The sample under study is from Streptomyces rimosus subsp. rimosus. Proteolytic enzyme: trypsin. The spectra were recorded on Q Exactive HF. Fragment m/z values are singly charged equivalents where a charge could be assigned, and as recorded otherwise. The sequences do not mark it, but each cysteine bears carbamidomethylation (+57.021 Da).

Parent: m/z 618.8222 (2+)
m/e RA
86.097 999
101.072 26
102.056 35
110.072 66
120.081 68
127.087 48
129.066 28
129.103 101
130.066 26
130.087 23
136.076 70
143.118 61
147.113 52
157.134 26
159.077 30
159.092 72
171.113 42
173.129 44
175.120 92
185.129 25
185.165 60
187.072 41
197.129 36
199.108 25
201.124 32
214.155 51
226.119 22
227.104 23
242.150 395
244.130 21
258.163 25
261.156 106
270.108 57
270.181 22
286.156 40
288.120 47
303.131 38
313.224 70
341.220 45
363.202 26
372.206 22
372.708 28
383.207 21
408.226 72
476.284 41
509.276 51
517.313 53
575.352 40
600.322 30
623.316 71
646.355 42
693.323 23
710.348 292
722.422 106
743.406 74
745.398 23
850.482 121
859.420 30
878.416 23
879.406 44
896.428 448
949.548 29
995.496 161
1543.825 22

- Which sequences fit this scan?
  AGIVWSNTFNK [0.99]

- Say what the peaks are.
  147.113 -> y1, 261.156 -> y2, 408.226 -> y3, 509.276 -> y4, 623.316 -> y5, 710.348 -> y6, 896.428 -> y7, 995.496 -> y8, 129.066 -> b2, 242.150 -> b3, 341.220 -> b4, 129.103 -> y1-H2O, 130.087 -> y1-NH3, 244.130 -> y2-NH3, 693.323 -> y6-NH3, 878.416 -> y7-H2O, 879.406 -> y7-NH3, 101.072 -> a2, 214.155 -> a3, 313.224 -> a4, 143.118 -> internal GI-CO, 171.113 -> internal GI, 258.163 -> internal VW-CO, 270.181 -> internal GIV, 286.156 -> internal VW, 303.131 -> internal SNT, 86.097 -> imm(L/I), 120.081 -> imm(F), 159.092 -> imm(W)

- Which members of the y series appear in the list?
  y1, y2, y3, y4, y5, y6, y7 and y8.

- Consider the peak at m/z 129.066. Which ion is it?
  The ion observed at m/z 129.066 is b2. It represents the first 2 residues (AG), charge 1+.

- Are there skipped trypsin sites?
  No.